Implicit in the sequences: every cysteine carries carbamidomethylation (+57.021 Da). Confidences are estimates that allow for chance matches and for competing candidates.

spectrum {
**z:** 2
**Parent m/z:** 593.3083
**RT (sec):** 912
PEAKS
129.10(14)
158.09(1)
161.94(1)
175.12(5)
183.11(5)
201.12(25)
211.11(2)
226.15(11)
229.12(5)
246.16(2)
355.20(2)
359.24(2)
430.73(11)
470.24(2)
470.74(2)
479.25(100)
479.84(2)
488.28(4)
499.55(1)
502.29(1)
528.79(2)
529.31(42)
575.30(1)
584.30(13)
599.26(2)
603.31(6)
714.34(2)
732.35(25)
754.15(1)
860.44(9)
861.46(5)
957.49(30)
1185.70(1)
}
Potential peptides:
1) EVPKEDEIAR (high)
Mods: none
Calculated monoisotopic mass: 1184.6037 Da
Precursor mass error: -1.4 ppm
Backbone bonds with an ion: 9 of 9
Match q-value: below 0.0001
Residues whose order the peaks leave open: none
Ion assignments: y1+ (175.12), y2+ (246.16), y3+ (359.24), y4+ (488.28), y5+ (603.31), y6+ (732.35), y7+ (860.44), y7++ (430.73), y8+ (957.49), y8++ (479.25), y9++ (528.79), b2+ (229.12), y1-NH3+ (158.09), y6-H2O+ (714.34), y8-H2O++ (470.24), y8-NH3++ (470.74), b2-H2O+ (211.11), a2+ (201.12), p-H2O++ (584.30), int PK (226.15), int PKE (355.20), int PKEDE (599.26)

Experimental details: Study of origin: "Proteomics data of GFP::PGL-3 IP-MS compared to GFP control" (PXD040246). Material from Caenorhabditis elegans was analysed. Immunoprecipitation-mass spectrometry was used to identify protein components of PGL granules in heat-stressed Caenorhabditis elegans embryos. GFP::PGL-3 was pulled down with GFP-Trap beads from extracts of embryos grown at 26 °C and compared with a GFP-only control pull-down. Recorded for this sample: material: embryos; treatment: heat stress (26 °C); extract: GFP-Trap immunoprecipitation. Protease for the digest: trypsin. Peptides were fragmented with HCD and the spectra were recorded on Orbitrap Exploris 480.